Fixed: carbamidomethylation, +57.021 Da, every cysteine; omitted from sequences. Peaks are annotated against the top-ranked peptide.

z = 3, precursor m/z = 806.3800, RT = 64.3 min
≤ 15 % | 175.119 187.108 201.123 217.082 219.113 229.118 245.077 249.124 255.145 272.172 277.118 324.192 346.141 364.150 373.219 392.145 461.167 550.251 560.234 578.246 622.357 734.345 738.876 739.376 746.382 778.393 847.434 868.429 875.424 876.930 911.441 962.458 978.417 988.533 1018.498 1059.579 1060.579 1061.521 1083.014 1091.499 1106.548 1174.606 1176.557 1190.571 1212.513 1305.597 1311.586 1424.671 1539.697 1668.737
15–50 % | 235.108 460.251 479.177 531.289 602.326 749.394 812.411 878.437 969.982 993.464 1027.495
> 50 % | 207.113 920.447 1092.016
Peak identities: y1 at 175.119, y2 at 272.172, y3 at 373.219, y4 at 460.251, y5 at 531.289, y6 at 602.326, y7 at 749.394, y8 at 878.437, y9 at 993.464, y10 at 1106.548, y13 2+ at 738.876, y14 2+ at 812.411, y15 2+ at 876.930, y16 2+ at 920.447, y17 2+ at 969.982, y18 2+ at 1027.495, y19 2+ at 1092.016, b2 at 235.108, b3 at 364.150, b4 at 479.177, b5 at 578.246, b10 at 1212.513, b11 at 1311.586, b12 at 1424.671, b13 at 1539.697, b14 at 1668.737, y2-NH3 at 255.145, y16-H2O 2+ at 911.441, y18-H2O 2+ at 1018.498, y19-H2O 2+ at 1083.014, b3-H2O at 346.141, b4-H2O at 461.167, b5-H2O at 560.234, a2 at 207.113, a5 at 550.251, internal-VS at 187.108, internal-LD-CO at 201.123, internal-SE at 217.082, internal-FA at 219.113, internal-LD at 229.118, internal-ED at 245.077, internal-FE-CO at 249.124, internal-FE at 277.118, internal-FED at 392.145, y13 2+ isotope at 739.376
Best hit: SFEDVSEFRDVLDEFAASTPR
Confidence: firm, 99%
Monoisotopic mass: 2416.1183 Da; Backbone bonds with an ion: 18 of 20; Source protein: Transcriptional repressor NrdR (nrdR, Q0K7V9); Protein positions: 133-153; Neutral mass: 2416.118 Da; Order taken from the database: S1-F2, R9-D10

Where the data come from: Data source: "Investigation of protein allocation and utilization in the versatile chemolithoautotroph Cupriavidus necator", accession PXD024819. Material from Cupriavidus necator H16 was analysed. The sample: strain: H16 (DSM 428); genome: GCA_000009285.2; material: whole cells; setting: chemostat steady state; medium: minimal medium, ammonium limitation (fructose carbon source); dilution rate: 0.20 per hour. Peptides were generated by digestion with trypsin. The peptide ions were fragmented by HCD; the mass spectrometer was Q Exactive HF.